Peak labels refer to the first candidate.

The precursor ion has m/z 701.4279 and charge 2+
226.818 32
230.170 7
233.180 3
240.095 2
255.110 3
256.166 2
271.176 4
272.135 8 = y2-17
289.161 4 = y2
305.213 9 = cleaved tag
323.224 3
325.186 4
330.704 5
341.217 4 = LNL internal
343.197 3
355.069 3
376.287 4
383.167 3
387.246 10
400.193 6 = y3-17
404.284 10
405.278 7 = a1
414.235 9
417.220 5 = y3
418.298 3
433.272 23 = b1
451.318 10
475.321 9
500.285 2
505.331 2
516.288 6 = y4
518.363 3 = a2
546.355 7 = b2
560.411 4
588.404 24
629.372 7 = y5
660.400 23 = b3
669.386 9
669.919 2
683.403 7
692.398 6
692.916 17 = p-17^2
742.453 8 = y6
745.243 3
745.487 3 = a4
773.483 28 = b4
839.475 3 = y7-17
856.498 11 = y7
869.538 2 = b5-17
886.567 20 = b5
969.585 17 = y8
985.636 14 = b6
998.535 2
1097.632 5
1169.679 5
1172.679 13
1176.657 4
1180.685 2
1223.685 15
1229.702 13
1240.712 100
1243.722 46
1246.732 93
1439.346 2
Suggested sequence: (+304.21)-QLNLLVQNR
Certainty: 0.99
Mods: a TMTpro tag on the N-terminus
Mass error: -0.8 ppm
Bond coverage: 7 of 8
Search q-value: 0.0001
Source protein: Phosphoenolpyruvate carboxylase (ppc, Q6MQ73)
Position in protein: 581-589
Measured neutral mass: 1400.841 Da

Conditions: Material from Bdellovibrio bacteriovorus HD100 was analysed. Sample details: strain: HD100 and K-12 MG1655; material: cell pellet; genotype: wild type; medium: Ca/HEPES buffer. The enzyme used for digestion was trypsin. Mass spectrometer used: Orbitrap Fusion Lumos.